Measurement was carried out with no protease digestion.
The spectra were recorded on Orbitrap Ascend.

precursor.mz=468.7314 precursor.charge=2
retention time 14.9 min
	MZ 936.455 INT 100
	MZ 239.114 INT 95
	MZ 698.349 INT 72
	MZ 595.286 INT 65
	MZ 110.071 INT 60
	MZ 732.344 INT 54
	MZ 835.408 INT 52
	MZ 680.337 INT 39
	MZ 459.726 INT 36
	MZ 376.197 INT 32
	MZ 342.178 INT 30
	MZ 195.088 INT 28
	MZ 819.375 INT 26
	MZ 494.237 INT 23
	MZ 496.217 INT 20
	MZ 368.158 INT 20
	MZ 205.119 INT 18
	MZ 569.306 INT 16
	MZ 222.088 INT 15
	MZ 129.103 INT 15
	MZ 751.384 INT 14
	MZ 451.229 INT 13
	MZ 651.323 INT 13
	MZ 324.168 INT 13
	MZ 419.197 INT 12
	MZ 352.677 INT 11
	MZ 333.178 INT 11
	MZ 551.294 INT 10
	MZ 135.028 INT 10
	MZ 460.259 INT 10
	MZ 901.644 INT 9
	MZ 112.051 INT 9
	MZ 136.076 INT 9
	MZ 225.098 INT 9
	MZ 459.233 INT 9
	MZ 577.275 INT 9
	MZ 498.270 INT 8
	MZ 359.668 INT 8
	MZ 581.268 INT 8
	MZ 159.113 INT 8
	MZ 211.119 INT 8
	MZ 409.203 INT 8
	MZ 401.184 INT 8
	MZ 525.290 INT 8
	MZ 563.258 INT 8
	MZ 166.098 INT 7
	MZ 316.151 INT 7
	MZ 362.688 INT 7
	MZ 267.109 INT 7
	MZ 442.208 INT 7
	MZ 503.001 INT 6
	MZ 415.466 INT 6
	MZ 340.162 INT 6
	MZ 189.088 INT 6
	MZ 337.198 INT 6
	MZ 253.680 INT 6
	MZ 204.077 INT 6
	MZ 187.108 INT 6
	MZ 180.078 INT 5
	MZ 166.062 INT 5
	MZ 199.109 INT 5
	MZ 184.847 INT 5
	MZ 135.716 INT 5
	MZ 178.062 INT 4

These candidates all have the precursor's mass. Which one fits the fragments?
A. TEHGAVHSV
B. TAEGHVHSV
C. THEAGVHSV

Option C, THEAGVHSV.

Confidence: 99%
Assignments: [(110.071, "imm(H)"), (187.108, "y_2-H2O"), (205.119, "y_2"), (211.119, "a_2"), (225.098, "int. HS"), (239.114, "b_2"), (267.109, "int. HE"), (324.168, "y_3-H2O"), (340.162, "a_3"), (342.178, "y_3"), (368.158, "b_3"), (401.184, "b_8-H2O 2+"), (409.203, "y_8-H2O 2+"), (459.726, "prec-H2O 2+"), (496.217, "b_5"), (498.270, "y_5"), (551.294, "y_6-H2O"), (569.306, "y_6"), (577.275, "b_6-H2O"), (595.286, "b_6"), (680.337, "y_7-H2O"), (698.349, "y_7"), (732.344, "b_7"), (819.375, "b_8"), (835.408, "y_8"), (936.455, "prec")]